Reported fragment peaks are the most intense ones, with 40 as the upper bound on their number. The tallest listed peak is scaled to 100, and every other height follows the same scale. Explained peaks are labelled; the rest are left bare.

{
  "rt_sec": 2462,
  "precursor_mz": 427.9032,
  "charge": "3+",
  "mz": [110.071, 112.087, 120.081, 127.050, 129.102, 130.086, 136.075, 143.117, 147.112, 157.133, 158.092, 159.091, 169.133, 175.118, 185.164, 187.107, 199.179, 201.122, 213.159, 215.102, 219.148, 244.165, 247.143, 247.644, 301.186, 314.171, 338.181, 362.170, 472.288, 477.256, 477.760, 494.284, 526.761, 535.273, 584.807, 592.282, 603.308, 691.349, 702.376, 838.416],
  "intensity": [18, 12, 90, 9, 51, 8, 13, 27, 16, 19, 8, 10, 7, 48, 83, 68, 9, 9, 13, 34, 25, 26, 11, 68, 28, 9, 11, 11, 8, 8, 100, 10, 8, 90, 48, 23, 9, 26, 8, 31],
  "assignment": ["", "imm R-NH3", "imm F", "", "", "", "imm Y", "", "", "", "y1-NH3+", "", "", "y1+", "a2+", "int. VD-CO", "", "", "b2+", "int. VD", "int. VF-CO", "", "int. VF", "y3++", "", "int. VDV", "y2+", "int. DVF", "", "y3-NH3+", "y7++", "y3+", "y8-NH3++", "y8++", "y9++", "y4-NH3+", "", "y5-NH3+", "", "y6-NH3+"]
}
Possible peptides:
1. IVDVFVDRYR: 99%
PTMs: none | Formula: C59H92N16O16 | Mass error: +0.0 ppm | Share of listed intensity explained: 76% | Backbone bonds with an ion: 6 of 9 | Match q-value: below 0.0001 | Protein match: Uncharacterized protein (PTTT1_LOCUS42662, A0A8J9TK28) | Order not shown by the fragments: V4-D7

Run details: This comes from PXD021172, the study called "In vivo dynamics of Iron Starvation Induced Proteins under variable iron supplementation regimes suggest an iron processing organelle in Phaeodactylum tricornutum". The biological source of the sample is Phaeodactylum tricornutum. Experimental condition: material: cells. The proteins underwent trypsin digestion. These spectra were measured on Q Exactive Plus.